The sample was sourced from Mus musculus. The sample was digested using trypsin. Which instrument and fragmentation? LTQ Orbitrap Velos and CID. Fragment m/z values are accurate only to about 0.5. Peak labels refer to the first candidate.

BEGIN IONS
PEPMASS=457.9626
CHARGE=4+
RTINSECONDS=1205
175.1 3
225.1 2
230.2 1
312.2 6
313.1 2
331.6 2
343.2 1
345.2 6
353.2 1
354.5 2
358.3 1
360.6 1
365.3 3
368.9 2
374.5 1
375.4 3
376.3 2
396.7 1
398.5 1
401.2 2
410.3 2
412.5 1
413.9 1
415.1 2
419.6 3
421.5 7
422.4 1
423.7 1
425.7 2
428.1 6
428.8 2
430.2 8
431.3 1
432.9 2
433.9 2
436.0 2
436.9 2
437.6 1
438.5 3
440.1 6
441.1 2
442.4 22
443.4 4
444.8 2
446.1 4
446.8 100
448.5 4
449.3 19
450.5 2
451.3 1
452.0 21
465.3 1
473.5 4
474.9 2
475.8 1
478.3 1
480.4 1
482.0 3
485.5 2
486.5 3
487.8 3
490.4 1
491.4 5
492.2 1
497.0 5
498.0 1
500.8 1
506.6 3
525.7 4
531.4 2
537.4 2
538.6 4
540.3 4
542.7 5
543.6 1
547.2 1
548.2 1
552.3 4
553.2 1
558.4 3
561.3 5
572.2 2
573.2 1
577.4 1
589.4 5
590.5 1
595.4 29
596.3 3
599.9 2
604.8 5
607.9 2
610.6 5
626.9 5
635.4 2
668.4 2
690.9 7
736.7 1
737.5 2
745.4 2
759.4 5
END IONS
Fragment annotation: y1 = 175.1 | y2 = 312.2 | a1 = 430.2 | y3 = 449.3 | y3+i = 450.5 | y10-H2O^3 = 452.0
Proposed sequence: [+229.1629]-C[+125.0477]EYSHFMQHHR - 99%
Chemical formula: C77[13C]4H114N23[15N]O21S2; Share of listed intensity explained: 14%; Bonds covered: 3 of 10; Species: Mus musculus; Order not shown by the fragments: C1-Q8